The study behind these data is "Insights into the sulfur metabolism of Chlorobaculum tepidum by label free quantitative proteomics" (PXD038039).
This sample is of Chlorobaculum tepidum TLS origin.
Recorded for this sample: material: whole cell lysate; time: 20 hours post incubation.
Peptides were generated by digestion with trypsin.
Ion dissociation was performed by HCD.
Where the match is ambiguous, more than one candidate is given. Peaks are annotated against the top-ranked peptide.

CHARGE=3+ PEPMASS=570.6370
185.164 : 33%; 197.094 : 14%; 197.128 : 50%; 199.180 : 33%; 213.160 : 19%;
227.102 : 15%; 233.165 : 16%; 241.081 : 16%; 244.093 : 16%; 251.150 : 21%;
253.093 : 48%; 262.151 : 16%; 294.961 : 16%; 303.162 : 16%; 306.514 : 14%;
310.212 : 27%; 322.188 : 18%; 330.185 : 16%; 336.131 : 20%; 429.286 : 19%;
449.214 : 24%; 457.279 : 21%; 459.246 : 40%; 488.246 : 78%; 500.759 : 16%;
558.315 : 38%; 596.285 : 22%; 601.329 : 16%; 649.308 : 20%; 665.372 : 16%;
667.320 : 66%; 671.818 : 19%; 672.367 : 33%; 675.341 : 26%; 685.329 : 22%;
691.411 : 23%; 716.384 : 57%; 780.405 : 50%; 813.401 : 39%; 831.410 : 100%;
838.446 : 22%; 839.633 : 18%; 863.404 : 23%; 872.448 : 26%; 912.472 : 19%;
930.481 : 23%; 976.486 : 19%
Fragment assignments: 262.151 y_2 | 488.246 y_4 | 601.329 y_5 | 672.367 y_6 | 872.448 y_8 | 251.150 b_2 | 691.411 b_6 | 838.446 b_7
Shortlist: {"LHILDVM(+15.99)AEAIPESR": 0.99}
PTMs: oxidation on M7
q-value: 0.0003
Precursor neutral mass: 1708.889 Da